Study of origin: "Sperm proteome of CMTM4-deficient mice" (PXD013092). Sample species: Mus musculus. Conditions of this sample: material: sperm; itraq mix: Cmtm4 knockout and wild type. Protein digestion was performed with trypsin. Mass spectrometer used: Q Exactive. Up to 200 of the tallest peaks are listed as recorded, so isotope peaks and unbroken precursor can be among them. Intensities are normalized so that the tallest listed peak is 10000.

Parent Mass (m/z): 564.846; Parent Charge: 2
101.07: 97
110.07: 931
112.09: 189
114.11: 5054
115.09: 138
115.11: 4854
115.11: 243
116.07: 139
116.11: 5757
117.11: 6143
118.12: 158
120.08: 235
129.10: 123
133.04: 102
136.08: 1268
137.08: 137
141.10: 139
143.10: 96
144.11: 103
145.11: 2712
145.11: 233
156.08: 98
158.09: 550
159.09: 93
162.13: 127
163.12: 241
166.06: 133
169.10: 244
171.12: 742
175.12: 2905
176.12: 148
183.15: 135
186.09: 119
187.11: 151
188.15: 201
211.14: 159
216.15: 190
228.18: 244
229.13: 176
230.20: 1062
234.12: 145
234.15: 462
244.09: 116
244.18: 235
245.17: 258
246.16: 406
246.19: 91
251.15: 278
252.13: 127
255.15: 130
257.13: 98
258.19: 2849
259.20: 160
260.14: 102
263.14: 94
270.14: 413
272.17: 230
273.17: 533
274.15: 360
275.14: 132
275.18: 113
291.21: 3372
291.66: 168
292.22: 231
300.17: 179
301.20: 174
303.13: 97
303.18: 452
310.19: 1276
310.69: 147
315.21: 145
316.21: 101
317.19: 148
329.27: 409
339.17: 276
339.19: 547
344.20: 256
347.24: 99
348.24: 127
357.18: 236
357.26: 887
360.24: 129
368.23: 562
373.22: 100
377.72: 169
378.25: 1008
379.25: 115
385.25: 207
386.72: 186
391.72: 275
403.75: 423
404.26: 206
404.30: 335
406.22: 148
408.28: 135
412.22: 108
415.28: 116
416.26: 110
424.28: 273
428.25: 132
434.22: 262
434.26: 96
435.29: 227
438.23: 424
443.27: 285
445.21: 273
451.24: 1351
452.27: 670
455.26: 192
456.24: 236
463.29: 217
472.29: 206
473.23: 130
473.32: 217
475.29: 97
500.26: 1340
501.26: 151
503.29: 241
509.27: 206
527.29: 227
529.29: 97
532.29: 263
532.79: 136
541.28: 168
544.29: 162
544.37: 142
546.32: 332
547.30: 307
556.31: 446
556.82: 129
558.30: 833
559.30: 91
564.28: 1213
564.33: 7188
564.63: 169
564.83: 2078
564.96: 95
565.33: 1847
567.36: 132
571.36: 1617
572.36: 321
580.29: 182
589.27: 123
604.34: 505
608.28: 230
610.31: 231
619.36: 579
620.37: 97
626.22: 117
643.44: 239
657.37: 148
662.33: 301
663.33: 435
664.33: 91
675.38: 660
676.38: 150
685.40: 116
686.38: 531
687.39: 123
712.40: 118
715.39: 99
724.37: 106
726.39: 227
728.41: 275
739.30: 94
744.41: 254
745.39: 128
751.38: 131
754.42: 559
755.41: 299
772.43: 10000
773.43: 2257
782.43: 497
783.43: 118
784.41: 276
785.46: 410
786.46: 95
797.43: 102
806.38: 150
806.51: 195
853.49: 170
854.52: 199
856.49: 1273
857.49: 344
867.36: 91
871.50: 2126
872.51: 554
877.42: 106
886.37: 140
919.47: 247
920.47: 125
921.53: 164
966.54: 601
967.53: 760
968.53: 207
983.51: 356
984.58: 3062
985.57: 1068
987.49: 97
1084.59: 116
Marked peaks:
- 175.12: y1 +R
- 246.16: y2 +A
- 317.19: y3 +A
- 416.26: y4 +V
- 503.29: y5 +S
- 604.34: y6 +T
- 675.38: y7 +A
- 772.43: y8 +P
- 386.72: y8 2+
- 871.50: y9 +V
- 258.19: b1 +[iTRAQ4plex]-L
- 357.26: b2 +V
- 158.09: y1-NH3
- 229.13: y2-NH3
- 300.17: y3-NH3
- 657.37: y7-H2O
- 754.42: y8-H2O
- 853.49: y9-H2O
- 230.20: a1
- 329.27: a2
- 252.13: internal PAT-H2O
- 270.14: internal PAT
- 357.18: internal PATS
- 456.24: internal PATSV
- 527.29: internal PATSVA
- 112.09: imm(R-NH3)
- 145.11: intact tag
- 114.11: reporter
- 115.11: reporter
- 115.11: reporter
- 116.11: reporter
- 117.11: reporter
- 118.12: reporter isotope
- 176.12: y1 isotope
- 259.20: b1 isotope
- 676.38: y7 isotope
- 773.43: y8 isotope
- 872.51: y9 isotope
Leading candidate: [iTRAQ4plex]-LVPATSVAAR (confidence 99%)
Mods: an iTRAQ 4-plex tag on the N-terminus | Bond coverage: 9 of 9 | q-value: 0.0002 | Protein: Family with sequence similarity 98, member C (Fam98c, E9PYD1) | Position in protein: 279-288